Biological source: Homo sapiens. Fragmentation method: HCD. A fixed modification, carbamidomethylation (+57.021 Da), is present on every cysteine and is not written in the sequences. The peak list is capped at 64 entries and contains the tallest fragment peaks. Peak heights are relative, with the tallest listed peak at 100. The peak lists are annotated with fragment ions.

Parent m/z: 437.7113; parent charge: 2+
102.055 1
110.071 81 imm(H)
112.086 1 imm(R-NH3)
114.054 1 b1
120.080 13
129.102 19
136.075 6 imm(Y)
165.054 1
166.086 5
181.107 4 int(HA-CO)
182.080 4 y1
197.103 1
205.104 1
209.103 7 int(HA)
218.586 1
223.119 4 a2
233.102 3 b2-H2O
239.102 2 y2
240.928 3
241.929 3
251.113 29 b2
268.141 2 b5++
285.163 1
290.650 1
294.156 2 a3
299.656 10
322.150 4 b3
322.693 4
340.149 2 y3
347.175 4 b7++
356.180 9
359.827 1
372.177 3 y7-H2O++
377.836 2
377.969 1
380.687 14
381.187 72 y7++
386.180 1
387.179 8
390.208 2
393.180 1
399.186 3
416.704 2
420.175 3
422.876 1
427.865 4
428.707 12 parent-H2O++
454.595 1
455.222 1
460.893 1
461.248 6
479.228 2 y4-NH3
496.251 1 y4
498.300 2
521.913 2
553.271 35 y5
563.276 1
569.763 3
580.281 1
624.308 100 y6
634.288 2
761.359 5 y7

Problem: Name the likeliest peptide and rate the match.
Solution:
#1 (+42.01)-AHAGRTGY, 0.99

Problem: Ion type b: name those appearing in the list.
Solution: b1, b2, b3, b5 and b7.